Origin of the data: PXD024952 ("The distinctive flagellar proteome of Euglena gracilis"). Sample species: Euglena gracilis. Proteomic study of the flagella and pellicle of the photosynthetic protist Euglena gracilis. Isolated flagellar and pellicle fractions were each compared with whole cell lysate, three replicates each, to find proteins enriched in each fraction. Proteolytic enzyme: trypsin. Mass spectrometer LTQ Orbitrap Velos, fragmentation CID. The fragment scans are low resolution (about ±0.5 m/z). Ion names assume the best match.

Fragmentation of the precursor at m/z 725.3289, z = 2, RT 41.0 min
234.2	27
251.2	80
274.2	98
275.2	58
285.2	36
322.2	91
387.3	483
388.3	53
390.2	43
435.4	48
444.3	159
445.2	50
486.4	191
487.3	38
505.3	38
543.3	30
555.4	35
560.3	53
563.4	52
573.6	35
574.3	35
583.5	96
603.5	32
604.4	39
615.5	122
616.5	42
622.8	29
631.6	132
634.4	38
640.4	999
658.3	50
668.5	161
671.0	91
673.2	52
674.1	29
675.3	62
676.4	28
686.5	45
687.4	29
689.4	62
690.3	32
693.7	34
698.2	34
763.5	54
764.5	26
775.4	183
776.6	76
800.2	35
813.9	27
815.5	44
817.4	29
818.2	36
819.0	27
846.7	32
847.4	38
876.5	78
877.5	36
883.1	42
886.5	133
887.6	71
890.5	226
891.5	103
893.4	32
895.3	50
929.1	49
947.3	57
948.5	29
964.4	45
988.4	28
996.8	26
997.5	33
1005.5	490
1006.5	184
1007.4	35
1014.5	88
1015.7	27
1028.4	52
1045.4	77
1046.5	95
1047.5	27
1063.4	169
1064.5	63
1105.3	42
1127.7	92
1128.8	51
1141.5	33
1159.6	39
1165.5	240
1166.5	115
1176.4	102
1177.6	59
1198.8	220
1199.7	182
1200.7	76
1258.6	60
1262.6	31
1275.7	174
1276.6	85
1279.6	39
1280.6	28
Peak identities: 274.2 is y2 | 285.2 is b3 | 387.3 is y3 | 445.2 is b4 | 486.4 is y4 | 487.3 is y4 13C | 543.3 is b5-NH3 | 560.3 is b5 | 583.5 is y9 2+ | 615.5 is y5 | 616.5 is y5 13C | 640.4 is y10 2+ | 658.3 is b6-NH3 | 675.3 is b6 | 676.4 is b6 13C | 775.4 is y6 | 818.2 is b7-NH3 | 890.5 is y7 | 891.5 is y7 13C | 947.3 is b8-NH3 | 964.4 is b8 | 1005.5 is y8 | 1006.5 is y8 13C | 1045.4 is b9-H2O | 1046.5 is b9-NH3 | 1047.5 is b9-NH3 13C | 1063.4 is b9 | 1064.5 is b9 13C | 1165.5 is y9 | 1166.5 is y9 13C | 1176.4 is b10 | 1177.6 is b10 13C | 1262.6 is y10-NH3 | 1275.7 is b11 | 1276.6 is b11 13C | 1279.6 is y10 | 1280.6 is y10 13C
Ranked matches: {"GLNC(+57.02)DDC(+57.02)EVLVR": "near certain, 99%"}
Calculated mass: 1448.6388 Da
Precursor error: +3.1 ppm
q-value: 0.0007
Protein: methionine adenosyltransferase (MATX, D7PVZ2)
Position in protein: 105-116